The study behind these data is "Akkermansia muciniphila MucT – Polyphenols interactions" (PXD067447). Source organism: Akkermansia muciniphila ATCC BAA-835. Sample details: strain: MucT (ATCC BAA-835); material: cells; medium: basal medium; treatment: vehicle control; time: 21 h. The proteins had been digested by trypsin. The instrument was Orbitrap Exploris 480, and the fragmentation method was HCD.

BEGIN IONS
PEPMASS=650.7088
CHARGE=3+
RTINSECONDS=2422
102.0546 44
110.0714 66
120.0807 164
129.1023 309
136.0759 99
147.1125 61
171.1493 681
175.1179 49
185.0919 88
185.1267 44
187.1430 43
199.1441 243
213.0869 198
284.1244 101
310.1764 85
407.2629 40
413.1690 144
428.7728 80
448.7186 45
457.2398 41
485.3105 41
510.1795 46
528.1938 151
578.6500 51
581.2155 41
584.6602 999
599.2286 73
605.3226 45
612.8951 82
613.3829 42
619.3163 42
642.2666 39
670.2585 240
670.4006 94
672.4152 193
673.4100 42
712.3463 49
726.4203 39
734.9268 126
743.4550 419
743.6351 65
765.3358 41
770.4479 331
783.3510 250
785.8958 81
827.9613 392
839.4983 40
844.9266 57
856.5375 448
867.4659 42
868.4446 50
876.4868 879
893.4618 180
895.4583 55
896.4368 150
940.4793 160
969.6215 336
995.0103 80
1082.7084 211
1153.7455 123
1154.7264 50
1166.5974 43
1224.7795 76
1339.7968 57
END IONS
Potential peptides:
- VVPDAEDAALLLANVRGVK 99%
Monoisotopic mass: 1949.0946 Da
Precursor error: +5.1 ppm
Cleavages seen: 13 of 18
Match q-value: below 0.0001
Taxon: Akkermansia muciniphila
Precursor neutral mass: 1949.105 Da
What each peak is: 147.1125 = y1 | 672.4152 = y6 | 743.4550 = y7 | 856.5375 = y8 | 428.7728 = y8 2+ | 969.6215 = y9 | 485.3105 = y9 2+ | 1082.7084 = y10 | 1153.7455 = y11 | 1224.7795 = y12 | 612.8951 = y12 2+ | 1339.7968 = y13 | 670.4006 = y13 2+ | 734.9268 = y14 2+ | 770.4479 = y15 2+ | 827.9613 = y16 2+ | 876.4868 = y17 2+ | 584.6602 = y17 3+ | 199.1441 = b2 | 129.1023 = y1-H2O | 726.4203 = y7-NH3 | 171.1493 = a2 | 185.0919 = int. PD-CO | 185.1267 = int. AL | 213.0869 = int. PD | 284.1244 = int. PDA | 413.1690 = int. PDAE | 528.1938 = int. PDAED | 599.2286 = int. PDAEDA | 102.0546 = immonium E